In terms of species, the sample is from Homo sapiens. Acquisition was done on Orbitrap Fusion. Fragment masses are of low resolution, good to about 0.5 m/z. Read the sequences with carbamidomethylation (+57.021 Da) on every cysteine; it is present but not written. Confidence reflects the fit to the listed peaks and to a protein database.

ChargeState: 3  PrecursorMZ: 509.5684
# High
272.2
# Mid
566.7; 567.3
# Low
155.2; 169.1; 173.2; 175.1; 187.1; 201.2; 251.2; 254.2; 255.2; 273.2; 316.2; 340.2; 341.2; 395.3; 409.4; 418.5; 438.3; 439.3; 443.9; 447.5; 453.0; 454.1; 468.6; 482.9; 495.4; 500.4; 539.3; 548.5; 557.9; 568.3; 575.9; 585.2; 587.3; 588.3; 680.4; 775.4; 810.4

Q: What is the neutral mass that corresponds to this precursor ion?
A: It is 1525.683 Da, since (m/z − 1.00728) × 3 gives that value.

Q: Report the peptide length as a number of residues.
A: 13 amino acid residues.

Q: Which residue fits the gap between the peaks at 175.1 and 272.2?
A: The distance between the peaks is 97.1, which fits the residue mass of proline (P), 97.1.

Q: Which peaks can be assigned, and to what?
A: 272.2 -> y(2), 175.1 -> y(1), 409.4 -> b(3), 438.3 -> y(8)-18^2, 255.2 -> y(2)-17

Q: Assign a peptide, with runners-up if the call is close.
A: {"T(ph)ARPQT(ph)GIAQAPR": "98%"}

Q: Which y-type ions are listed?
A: y1 and y2.

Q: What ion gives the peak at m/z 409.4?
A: m/z 409.4: b(3), the first 3 residues (TAR), charge 1+.

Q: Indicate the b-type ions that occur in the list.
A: b3.